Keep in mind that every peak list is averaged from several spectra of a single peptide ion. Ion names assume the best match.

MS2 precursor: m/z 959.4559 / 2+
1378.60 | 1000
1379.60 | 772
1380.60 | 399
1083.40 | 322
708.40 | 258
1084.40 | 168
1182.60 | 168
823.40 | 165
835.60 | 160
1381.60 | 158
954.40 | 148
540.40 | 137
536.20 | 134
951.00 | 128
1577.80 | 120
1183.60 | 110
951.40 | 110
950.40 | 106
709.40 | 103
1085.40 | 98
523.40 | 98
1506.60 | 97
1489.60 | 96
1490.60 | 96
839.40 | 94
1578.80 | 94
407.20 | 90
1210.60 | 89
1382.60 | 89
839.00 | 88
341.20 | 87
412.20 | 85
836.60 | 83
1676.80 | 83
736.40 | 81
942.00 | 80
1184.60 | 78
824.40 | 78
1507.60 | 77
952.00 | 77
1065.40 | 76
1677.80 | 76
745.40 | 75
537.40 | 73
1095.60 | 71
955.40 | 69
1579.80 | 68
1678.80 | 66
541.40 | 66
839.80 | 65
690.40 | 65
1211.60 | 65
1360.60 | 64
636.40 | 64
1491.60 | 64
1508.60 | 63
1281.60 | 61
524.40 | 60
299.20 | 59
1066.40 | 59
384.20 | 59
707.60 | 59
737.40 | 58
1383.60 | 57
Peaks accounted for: 407.20 = y3 +MTR, 536.20 = y4 +E, 708.40 = y6 +GD, 823.40 = y7 +D, 954.40 = y8 +M, 1083.40 = y9 +E, 1182.60 = y10 +V, 1281.60 = y11 +V, 1378.60 = y12 +P, 1506.60 = y13 +Q, 1577.80 = y14 +A, 1676.80 = y15 +V, 839.00 = y15 2+, 341.20 = b3 +IQV, 412.20 = b4 +A, 540.40 = b5 +Q, 736.40 = b7 +PV, 835.60 = b8 +V, 1095.60 = b10 +EM, 1210.60 = b11 +D, 690.40 = y6-H2O, 1065.40 = y9-H2O, 1360.60 = y12-H2O, 1489.60 = y13-NH3, 523.40 = b5-NH3, 384.20 = a4, 950.40 = precursor-H2O 2+, 541.40 = b5 M+1, 709.40 = y6 M+1, 824.40 = y7 M+1, 836.60 = b8 M+1, 955.40 = y8 M+1, 1084.40 = y9 M+1, 1183.60 = y10 M+1, 1211.60 = b11 M+1, 1379.60 = y12 M+1, 1490.60 = y13-NH3 M+1, 1507.60 = y13 M+1, 1578.80 = y14 M+1, 1677.80 = y15 M+1
First choice: IQVAQPVVEMDGDEMTR [almost certain]
Modified residues: none | Bond coverage: 12 of 16 | Residues whose order the peaks leave open: I1-Q2, G12-D13, M15-R17

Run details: Taxon: Danio rerio. Acquired with CID fragmentation. Low-resolution MS/MS; allow 0.5 m/z on fragment masses.